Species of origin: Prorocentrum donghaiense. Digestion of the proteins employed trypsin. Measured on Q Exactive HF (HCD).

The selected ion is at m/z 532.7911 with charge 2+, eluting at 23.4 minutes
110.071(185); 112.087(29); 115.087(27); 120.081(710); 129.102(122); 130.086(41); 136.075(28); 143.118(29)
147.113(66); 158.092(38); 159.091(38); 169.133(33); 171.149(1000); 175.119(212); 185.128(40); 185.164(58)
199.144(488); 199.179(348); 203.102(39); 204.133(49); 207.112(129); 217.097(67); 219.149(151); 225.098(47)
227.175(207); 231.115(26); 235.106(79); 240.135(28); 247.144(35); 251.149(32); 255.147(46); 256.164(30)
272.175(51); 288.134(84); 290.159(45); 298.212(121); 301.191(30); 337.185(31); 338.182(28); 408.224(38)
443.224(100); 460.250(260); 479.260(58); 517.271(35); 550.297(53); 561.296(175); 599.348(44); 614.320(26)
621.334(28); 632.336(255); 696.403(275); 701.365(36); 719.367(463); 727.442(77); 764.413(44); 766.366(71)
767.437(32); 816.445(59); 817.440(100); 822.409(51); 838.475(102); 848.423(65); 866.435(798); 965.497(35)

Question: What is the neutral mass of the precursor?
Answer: The expression (m/z − 1.00728) × 2 evaluates to 1063.568 Da.

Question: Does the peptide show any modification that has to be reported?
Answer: No, none to report.

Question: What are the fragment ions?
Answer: y1 +R = 175.119; y4 +PST = 460.250; y5 +T = 561.296; y6 +A = 632.336; y7 +S = 719.367; y8 +F = 866.435; y9 +V = 965.497; b2 +VV = 199.144; y1-17 = 158.092; y4-17 = 443.224; y6-18 = 614.320; y8-18 = 848.423; a2 = 171.149; int(FS-28) = 207.112; int(FS-18) = 217.097; int(VF-28) = 219.149; int(FS) = 235.106; int(VF) = 247.144; R-17 immonium = 112.087; F immonium = 120.081

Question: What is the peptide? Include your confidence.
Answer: VVFSATPSTR (confidence 0.99)